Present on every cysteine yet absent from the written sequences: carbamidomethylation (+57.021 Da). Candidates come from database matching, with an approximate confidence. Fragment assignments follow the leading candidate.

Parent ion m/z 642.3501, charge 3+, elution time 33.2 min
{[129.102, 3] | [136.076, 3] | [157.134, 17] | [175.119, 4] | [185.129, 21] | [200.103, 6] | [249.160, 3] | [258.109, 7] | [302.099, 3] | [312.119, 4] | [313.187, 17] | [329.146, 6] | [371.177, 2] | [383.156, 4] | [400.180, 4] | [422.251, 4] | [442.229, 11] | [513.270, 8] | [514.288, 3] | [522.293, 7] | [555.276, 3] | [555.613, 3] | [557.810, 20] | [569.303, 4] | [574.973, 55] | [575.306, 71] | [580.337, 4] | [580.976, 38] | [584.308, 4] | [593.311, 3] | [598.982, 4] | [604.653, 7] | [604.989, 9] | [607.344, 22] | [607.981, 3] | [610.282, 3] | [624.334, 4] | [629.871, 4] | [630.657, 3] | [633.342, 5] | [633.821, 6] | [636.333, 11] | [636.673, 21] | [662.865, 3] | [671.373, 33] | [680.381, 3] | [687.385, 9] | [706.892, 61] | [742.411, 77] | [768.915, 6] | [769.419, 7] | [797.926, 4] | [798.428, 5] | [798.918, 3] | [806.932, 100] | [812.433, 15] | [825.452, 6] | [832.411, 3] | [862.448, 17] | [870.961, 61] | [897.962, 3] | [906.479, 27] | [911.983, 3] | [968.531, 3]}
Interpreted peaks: [(175.119, "y1"), (422.251, "y6++"), (522.293, "y8++"), (557.810, "y9++"), (607.344, "y10++"), (671.373, "y11++"), (706.892, "y12++"), (742.411, "y13++"), (806.932, "y14++"), (870.961, "y15++"), (580.976, "y15+++"), (906.479, "y16++"), (604.653, "y16+++"), (185.129, "b2"), (313.187, "b3"), (442.229, "b4"), (513.270, "b5"), (584.308, "b6"), (662.865, "y11-NH3++"), (797.926, "y14-H2O++"), (862.448, "y15-NH3++"), (897.962, "y16-NH3++"), (798.428, "b15-H2O++"), (798.918, "b15-NH3++"), (157.134, "a2"), (636.673, "parent-NH3+++"), (200.103, "int(AQ)"), (258.109, "int(QE)"), (329.146, "int(AQE)"), (400.180, "int(AQEA)"), (136.076, "imm. Y"), (604.989, "y16+++ M+1")]
Match: LAQEAAQVAAEYRLVHR [secure, 99%]
Mods: none
Molecular formula: C84H137N27O25
Monoisotopic mass: 1924.0279 Da
Explained intensity: 71%
Cleavages seen: 11 of 16
Stretches of unproven order: A10-E11, Y12-H16

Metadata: The sample: run type: standard. Peptide fragmentation: HCD. These are synthetic peptides, not a digest.